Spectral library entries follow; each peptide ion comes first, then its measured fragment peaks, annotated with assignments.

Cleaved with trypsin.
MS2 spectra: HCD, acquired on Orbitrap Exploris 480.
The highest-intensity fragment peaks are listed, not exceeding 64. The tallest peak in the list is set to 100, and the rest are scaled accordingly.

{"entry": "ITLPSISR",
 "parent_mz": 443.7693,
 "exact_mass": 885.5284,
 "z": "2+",
 "productMz": [773.453,740.363,722.355,672.402,625.334,572.322,571.320,559.317,542.296,523.224,512.251,462.267,408.194,381.212,376.184,366.148,360.157,315.136,295.110,288.202,280.163,267.115,263.102,245.131,235.107,229.117,218.149,217.135,217.096,215.137,207.112,201.123,200.138,197.128,191.117,187.143,175.118,169.133,147.112,136.075,130.086,129.102,120.080],
 "rel": [5.1,12.6,1.0,4.8,11.8,1.7,1.0,17.7,1.0,1.4,10.2,2.2,3.5,14.6,1.4,2.0,9.1,2.1,2.9,2.7,5.1,3.8,8.0,6.3,13.7,7.6,14.4,3.4,11.5,2.9,1.2,4.2,2.5,6.9,2.7,4.8,3.5,1.8,9.1,6.7,4.2,8.2,100.0],
 "annotation": ["y7","","","y6","","","","y5","y5-NH3","","","y4","","","","","","","","","y5²⁺","","","","","","","","","b2","","","","b2-H2O","","a2","y1","","","","","",""]}
Assignment confidence: very strong, 98%

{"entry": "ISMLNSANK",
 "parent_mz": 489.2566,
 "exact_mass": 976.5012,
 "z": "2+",
 "productMz": [874.410,864.421,847.402,846.414,829.389,777.390,760.365,759.378,646.349,629.328,604.278,587.253,586.267,569.232,533.266,516.238,515.242,500.239,499.225,498.224,484.202,472.223,446.207,419.224,402.199,388.149,387.162,386.202,385.191,376.706,368.193,359.174,332.197,315.164,314.152,297.156,273.118,261.155,256.092,255.109,245.131,244.165,244.129,243.144,228.133,226.118,219.079,217.136,209.092,202.082,201.123,191.084,183.112,175.119,173.128,155.118,147.112,143.081,130.086,129.102,128.107,125.107,120.080,110.071],
 "rel": [3.4,100.0,9.2,8.4,3.5,48.6,5.0,2.7,56.5,5.2,4.4,2.5,3.7,3.1,52.6,13.3,4.0,4.4,4.4,2.7,2.2,4.3,6.0,29.0,3.4,4.6,3.7,2.2,3.2,2.4,3.2,5.5,16.6,9.1,12.0,4.9,8.1,31.2,2.6,2.3,8.6,9.1,8.6,3.9,6.4,7.9,12.6,16.9,2.2,9.1,39.3,11.8,8.9,5.1,54.4,3.6,12.0,9.1,6.4,29.9,2.5,2.5,3.2,4.0],
 "annotation": ["","y8","y8-NH3","y8-H2O","","y7","y7-NH3","y7-H2O","y6","y6-NH3","","","","","y5","y5-NH3","","","","","","","internal SMLN","y4","y4-NH3","","internal NSAN","internal LNSA","","","","internal MLN","","y3-NH3","b3-H2O","","internal NSA","y2","","internal NSA-H2O","internal ML","","y2-NH3","y2-H2O","internal LN","","internal SM","internal ML-CO","","internal NS","b2","internal SM-CO","b2-H2O","","a2","","y1","","y1-NH3","y1-H2O","","","",""]}
Assignment confidence: very strong, 99%

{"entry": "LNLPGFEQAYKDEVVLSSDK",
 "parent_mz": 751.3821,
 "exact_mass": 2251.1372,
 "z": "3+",
 "productMz": [1364.615,1363.629,1354.666,1353.687,1282.644,1265.587,1264.601,1165.513,1151.592,1120.575,1119.587,1013.505,1009.506,1006.442,991.495,961.462,956.466,948.462,947.457,907.941,879.430,877.454,875.464,860.416,847.464,747.409,746.388,712.371,659.385,648.353,638.316,637.984,630.287,613.328,559.252,549.288,436.201,431.191,349.172,341.217,313.148,302.148,296.195,262.142,228.133,226.118,211.107,201.123,200.138,187.143,183.147,183.111,177.101,175.118,173.127,155.081,147.112,141.101,136.075,130.085,129.102,120.080,115.086,110.071],
 "rel": [3.5,3.2,6.2,6.9,8.5,4.3,5.4,3.3,5.4,3.6,7.9,4.4,3.0,4.4,7.6,3.0,46.5,8.5,5.4,13.6,5.9,4.4,16.2,3.0,6.5,6.4,3.0,3.0,4.4,7.6,7.7,5.0,7.5,4.3,6.2,13.9,16.5,9.4,7.1,7.9,3.2,4.8,6.1,4.1,100.0,9.7,13.9,6.2,15.7,5.8,3.9,13.6,3.7,7.2,10.9,5.9,12.4,3.1,14.8,3.7,23.7,13.2,3.8,5.1],
 "annotation": ["","","","y12","y11","","","","","","y10","","","","y9","","y17²⁺","","y17-H2O²⁺","y16²⁺","y15²⁺","","","","","","","","","y6","y17³⁺ iso1","y17³⁺","internal PGFEQA","","internal PGFEQ","y5","y4","internal PGFE","y3","b3","","internal PGF","","y2","b2","","b2-NH3","internal LS","a2","","","internal LS-H2O","","","internal LS-CO","internal PG","y1","","imm Y","y1-NH3","y1-H2O","imm F","",""]}
Assignment confidence: very strong, 99%

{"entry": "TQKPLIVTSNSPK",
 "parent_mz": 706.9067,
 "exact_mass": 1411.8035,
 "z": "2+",
 "productMz": [1183.699,1055.606,1038.583,1037.598,958.552,940.532,845.470,840.467,813.457,812.443,795.425,794.434,777.409,732.385,725.412,698.394,681.422,680.386,633.318,592.354,583.844,583.351,568.342,551.391,532.272,528.801,528.312,524.340,515.253,455.262,452.321,445.236,423.295,382.207,358.206,341.181,340.197,339.237,331.195,324.226,323.171,280.128,279.144,257.160,244.165,240.133,239.150,230.113,226.155,213.086,212.103,211.143,202.118,195.076,186.087,183.149,147.112,129.102,119.081],
 "rel": [12.0,100.0,6.6,5.9,6.2,2.8,10.3,1.6,1.0,5.0,2.2,2.3,1.2,15.5,2.0,1.4,2.0,1.5,13.4,16.3,3.8,2.9,1.2,1.4,6.7,1.1,3.4,1.1,1.1,1.6,2.0,3.5,3.0,1.1,2.7,2.6,1.8,2.3,2.8,6.3,1.2,6.0,1.3,1.9,10.2,11.2,5.0,45.9,3.1,1.8,4.6,5.9,4.5,11.6,1.8,3.2,2.0,60.5,25.3],
 "annotation": ["y11","y10","y10-NH3","y10-H2O","y9","","y8","","","","","","","y7","","parent-NH3²⁺","b6","","y6","y11²⁺","y11-NH3²⁺","y11-H2O²⁺","b5","","y5","","y10²⁺","internal PLIVT","","b4","internal KPLI","y4","internal PLIV","","b3","b3-NH3","b3-H2O","internal KPL","y3","internal PLI","","","","internal QK","y2","","","b2","y2-H2O","b2-NH3","b2-H2O","internal PL","a2","","","internal PL-CO","y1","y1-H2O",""]}
Assignment confidence: very strong, 99%